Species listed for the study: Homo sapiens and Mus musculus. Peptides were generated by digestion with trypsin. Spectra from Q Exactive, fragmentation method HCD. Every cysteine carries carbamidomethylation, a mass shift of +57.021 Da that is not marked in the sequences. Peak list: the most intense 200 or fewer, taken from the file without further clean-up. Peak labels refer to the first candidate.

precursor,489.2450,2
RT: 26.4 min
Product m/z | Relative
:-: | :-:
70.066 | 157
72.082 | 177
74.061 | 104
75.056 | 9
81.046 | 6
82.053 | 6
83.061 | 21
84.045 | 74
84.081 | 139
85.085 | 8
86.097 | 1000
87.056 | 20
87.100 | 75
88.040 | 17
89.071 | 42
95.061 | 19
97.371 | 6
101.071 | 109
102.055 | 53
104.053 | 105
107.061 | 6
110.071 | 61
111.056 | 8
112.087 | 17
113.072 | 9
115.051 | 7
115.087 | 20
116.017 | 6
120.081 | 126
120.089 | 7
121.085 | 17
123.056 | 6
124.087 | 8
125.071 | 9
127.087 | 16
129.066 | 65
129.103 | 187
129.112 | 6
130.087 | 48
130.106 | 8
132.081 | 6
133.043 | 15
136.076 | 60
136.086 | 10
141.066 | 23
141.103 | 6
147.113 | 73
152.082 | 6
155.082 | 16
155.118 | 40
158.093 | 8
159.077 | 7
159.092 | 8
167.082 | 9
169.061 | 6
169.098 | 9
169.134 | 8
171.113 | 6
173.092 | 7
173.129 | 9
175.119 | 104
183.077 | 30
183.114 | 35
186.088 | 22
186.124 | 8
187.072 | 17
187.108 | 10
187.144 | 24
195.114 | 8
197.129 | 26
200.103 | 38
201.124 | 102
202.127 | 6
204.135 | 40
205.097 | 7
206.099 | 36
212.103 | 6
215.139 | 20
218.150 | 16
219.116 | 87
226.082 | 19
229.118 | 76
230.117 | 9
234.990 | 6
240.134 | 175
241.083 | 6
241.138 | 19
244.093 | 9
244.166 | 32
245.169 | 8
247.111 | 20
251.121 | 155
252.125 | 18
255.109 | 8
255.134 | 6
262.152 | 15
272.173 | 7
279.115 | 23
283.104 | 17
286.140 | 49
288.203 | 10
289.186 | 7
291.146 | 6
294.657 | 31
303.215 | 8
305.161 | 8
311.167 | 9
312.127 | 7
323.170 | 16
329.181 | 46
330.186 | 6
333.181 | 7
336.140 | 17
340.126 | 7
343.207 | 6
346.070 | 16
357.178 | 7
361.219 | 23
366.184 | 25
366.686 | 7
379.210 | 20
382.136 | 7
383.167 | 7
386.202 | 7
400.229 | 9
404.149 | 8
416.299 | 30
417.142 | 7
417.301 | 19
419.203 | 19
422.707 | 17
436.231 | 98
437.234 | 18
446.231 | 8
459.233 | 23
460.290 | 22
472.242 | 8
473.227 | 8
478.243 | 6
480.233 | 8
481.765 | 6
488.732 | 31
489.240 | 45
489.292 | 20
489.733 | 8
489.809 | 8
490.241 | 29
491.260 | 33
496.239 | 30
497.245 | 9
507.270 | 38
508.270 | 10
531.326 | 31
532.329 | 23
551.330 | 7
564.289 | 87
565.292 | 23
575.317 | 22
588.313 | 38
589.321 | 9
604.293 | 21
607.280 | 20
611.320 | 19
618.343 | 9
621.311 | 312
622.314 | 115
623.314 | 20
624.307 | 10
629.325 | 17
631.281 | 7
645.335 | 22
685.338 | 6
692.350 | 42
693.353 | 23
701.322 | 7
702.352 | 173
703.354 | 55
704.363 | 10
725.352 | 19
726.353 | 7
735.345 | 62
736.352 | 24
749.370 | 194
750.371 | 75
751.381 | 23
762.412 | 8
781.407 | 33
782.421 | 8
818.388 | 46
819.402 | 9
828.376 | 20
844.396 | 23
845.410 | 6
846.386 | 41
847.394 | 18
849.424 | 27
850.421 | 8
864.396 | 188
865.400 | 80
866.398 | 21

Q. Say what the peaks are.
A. y1 +R (175.119); y3 +GF (379.210); y4 +G (436.231); y5 +A (507.270); y6 +G (564.289); y7 +G (621.311); y8 +A (692.350); y9 +G (749.370); y10 +S[Formyl] (864.396); b2 +LS[Formyl] (229.118); b3 +G (286.140); b4 +A (357.178); y1-17 (158.093); y2-17 (305.161); y4-17 (419.203); y10-18 (846.386); a2 (201.124); a4 (329.181); GG-28 internal (87.056); GA-28 internal (101.071); GG internal (115.051); GA internal (129.066); GAG internal (186.088); GF internal (205.097); S[Formyl]GA-18 internal (226.082); S[Formyl]GA internal (244.093); immonium L/I (86.097); immonium R-17 (112.087); immonium F (120.081); immonium R (129.112); immonium L/I isotope (87.100); immonium F isotope (121.085); a2 isotope (202.127); a4 isotope (330.186); y4 isotope (437.234); y5 isotope (508.270); y6 isotope (565.292); y7 isotope (622.314); y7 2nd isotope (623.314); y8 isotope (693.353); y9 isotope (750.371); y9 2nd isotope (751.381); y10-18 isotope (847.394); y10 isotope (865.400); y10 2nd isotope (866.398)

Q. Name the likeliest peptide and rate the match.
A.
1. LS[Formyl]GAGGAGGFR [probable]

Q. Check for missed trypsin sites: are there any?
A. Count: 0.